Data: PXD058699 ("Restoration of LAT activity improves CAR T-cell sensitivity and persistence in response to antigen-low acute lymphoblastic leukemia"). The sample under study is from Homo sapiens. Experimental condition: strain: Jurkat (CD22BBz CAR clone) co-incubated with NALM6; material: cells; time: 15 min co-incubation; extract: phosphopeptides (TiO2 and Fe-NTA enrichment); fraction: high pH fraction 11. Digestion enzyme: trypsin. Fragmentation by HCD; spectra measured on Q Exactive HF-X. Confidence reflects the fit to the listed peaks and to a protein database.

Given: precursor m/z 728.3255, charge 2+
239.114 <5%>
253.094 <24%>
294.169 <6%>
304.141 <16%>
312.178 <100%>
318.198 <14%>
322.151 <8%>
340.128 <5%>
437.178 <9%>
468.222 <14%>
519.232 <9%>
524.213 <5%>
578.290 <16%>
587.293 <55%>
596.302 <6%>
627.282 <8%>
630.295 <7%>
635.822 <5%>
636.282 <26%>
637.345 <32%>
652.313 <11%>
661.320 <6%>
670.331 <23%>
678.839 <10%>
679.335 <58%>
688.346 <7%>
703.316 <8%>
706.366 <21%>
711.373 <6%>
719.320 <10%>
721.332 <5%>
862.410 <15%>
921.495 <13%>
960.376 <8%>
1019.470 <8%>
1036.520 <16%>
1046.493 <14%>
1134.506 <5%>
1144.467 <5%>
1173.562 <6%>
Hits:
1) SPHDSKS[+79.9663]PLDHR (0.99)
Theoretical neutral mass: 1454.6304 Da
Mass error: +4.2 ppm
Intensity explained: 78%
Bond coverage: 7 of 11
Observed mass: 1454.636 Da
Order not shown by the fragments: S1-P2, P8-D10, H11-R12
Peak identities: y2 at 312.18, y5 at 637.35, y8 at 1019.47, y9 at 1134.51, y10++ at 636.28, b3 at 322.15, b4 at 437.18, b5 at 524.21, b6 at 652.31, b10 at 1144.47, y2-H2O at 294.17, y6-H3PO4 at 706.37, y8-H3PO4 at 921.50, y9-H3PO4 at 1036.52, y10-H3PO4 at 1173.56, y10-H3PO4++ at 587.29, y10-H2O++ at 627.28, y11-H3PO4++ at 635.82, b3-H2O at 304.14, b7-H3PO4 at 721.33, b10-H3PO4 at 1046.49, prec-H3PO4++ at 679.34, prec-H2O++ at 719.32, internal HD at 253.09, internal HDS at 340.13, internal HDSK at 468.22